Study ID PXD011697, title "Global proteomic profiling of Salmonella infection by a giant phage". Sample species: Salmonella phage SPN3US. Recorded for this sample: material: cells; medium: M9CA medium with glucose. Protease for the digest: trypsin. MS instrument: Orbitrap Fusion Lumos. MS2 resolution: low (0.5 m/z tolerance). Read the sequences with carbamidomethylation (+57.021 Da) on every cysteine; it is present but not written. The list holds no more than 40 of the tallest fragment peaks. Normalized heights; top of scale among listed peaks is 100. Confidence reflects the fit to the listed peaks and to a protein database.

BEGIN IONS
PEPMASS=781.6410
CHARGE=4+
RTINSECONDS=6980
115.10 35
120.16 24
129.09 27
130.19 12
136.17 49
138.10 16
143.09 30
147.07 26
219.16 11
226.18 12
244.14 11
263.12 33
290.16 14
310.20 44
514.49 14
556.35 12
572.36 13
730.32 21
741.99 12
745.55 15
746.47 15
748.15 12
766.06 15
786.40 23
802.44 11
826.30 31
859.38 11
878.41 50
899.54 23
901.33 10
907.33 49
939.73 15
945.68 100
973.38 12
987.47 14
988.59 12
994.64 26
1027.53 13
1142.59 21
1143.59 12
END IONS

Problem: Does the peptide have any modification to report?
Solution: Yes (oxidation on M3).

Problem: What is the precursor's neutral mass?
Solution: With 1.00728 as the proton mass, (m/z − 1.00728) × 4 = 3122.535 Da.

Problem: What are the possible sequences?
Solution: AAM[+15.9949]DSGVATRPIADFDAYIDKLTEFVYK
Estimated confidence: 0.99

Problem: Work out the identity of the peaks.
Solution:
115.10 → a2
120.16 → immonium F
129.09 → y1-H2O
136.17 → immonium Y
143.09 → b2
147.07 → y1
290.16 → b3
310.20 → y2
514.49 → y8 2+
556.35 → y4
745.55 → y12 2+
786.40 → y6
802.44 → b9-H2O or y20 3+
826.30 → y21 3+
859.38 → y22 3+
878.41 → y23 3+
899.54 → y7
907.33 → y24 3+
945.68 → y25 3+
994.64 → y26 3+
1027.53 → y8
1142.59 → y9
1143.59 → y9 13C

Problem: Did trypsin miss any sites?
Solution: 1, namely after K21.

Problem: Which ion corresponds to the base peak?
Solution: It is y25 3+ at m/z 945.68: the last 25 residues (DSGVATRPIADFDAYIDKLTEFVYK), charge 3+.

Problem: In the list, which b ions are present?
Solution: b2 and b3.

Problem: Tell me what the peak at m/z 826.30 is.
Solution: The peak at m/z 826.30 is the ion y21 3+, which here means the last 21 residues (ATRPIADFDAYIDKLTEFVYK), charge 3+.